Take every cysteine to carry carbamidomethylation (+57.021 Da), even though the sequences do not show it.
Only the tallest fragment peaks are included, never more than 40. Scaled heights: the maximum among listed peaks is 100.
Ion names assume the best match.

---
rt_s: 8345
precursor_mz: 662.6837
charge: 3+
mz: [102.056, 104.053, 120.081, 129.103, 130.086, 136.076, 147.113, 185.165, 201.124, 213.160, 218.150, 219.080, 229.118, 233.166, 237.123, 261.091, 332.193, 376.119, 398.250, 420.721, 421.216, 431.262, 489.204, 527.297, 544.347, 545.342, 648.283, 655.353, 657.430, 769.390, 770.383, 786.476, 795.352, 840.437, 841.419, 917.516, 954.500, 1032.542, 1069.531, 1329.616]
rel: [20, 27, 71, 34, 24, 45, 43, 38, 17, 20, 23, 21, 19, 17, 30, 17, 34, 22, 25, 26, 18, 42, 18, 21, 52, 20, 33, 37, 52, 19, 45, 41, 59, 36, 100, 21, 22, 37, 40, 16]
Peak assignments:
* 102.056 = Imm-E
* 104.053 = Imm-M
* 129.103 = y1-H2O+
* 130.086 = y1-NH3+
* 147.113 = y1+
* 185.165 = internal IV-CO
* 201.124 = y2-NH3+
* 213.160 = internal IV
* 218.150 = y2+
* 229.118 = internal ID
* 261.091 = internal ME
* 332.193 = y3+
* 376.119 = internal DME
* 398.250 = b3+
* 421.216 = b7++
* 431.262 = y4+
* 489.204 = internal IDME
* 527.297 = b4+
* 544.347 = y5+
* 655.353 = b5+
* 657.430 = y6+
* 769.390 = b13-H2O++
* 770.383 = b6+
* 786.476 = y7+
* 841.419 = b7+
* 917.516 = y8+
* 954.500 = b8+
* 1032.542 = y9+
* 1069.531 = b9+
* 1329.616 = b11+
Possible sequences:
1. RLQEQN[Deamidated]AIDMEIIVNAK [almost certain, 98%]
PTMs: deamidation on N6; Formula: C84H144N24O29S; Calculated mass: 1985.0252 Da; Precursor error: +2.1 ppm; Matched intensity: 72%; Bonds covered: 14 of 16; Organism: Homo sapiens; Precursor neutral mass: 1985.029 Da

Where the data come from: Organism of origin: Homo sapiens. Proteins were proteolysed with trypsin. The fragments were produced by HCD.